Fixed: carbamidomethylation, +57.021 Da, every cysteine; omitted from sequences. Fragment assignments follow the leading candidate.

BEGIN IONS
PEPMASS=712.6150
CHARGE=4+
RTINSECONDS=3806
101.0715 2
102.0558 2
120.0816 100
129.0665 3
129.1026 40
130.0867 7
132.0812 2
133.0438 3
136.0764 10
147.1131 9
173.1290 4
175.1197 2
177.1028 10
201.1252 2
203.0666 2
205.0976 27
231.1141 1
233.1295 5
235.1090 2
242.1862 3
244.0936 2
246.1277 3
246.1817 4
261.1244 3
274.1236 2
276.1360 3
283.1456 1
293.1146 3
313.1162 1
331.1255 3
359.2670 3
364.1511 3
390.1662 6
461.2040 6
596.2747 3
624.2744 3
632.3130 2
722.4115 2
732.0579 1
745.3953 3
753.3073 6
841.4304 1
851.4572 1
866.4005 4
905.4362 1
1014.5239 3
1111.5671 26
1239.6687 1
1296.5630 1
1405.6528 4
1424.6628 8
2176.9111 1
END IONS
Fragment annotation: y1 = 147.1131 | y2 = 246.1817 | y3 = 359.2670 | y6 = 722.4115 | y7 = 851.4572 | y8 = 1014.5239 | y9 = 1111.5671 | y10 = 1239.6687 | b2 = 205.0976 | b3 = 276.1360 | y1-H2O = 129.1026 | y1-NH3 = 130.0867 | a2 = 177.1028 | internal GA-CO = 101.0715 | internal GA = 129.0665 | internal SI-CO = 173.1290 | internal SI = 201.1252 | internal DS = 203.0666 | internal PY-CO = 233.1295 | internal AY = 235.1090 | internal IK = 242.1862 | internal GAD = 244.0936 | internal IC-CO = 246.1277 | internal PY = 261.1244 | internal IC = 274.1236 | internal YE = 293.1146 | internal GADS = 331.1255 | internal YEA = 364.1511 | internal PYE = 390.1662 | internal PYEA = 461.2040 | internal PYEAYE = 753.3073 | imm E = 102.0558 | imm F = 120.0816 | imm C(cam) = 133.0438 | imm Y = 136.0764
Shortlist:
#1 FGADSICIKDM[Oxidation]AGLLKPYEAYELVK (90%)
PTMs: oxidation on M11; Theoretical neutral mass: 2846.4234 Da; Error: +2.6 ppm; Matched intensity: 89%; Bond coverage: 10 of 24; Order taken from the database: F1-G2, D4-L15, A20-E22

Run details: Sample conditions: material: cell pellet. Enzyme used for proteolysis: trypsin. MS instrument: Q Exactive.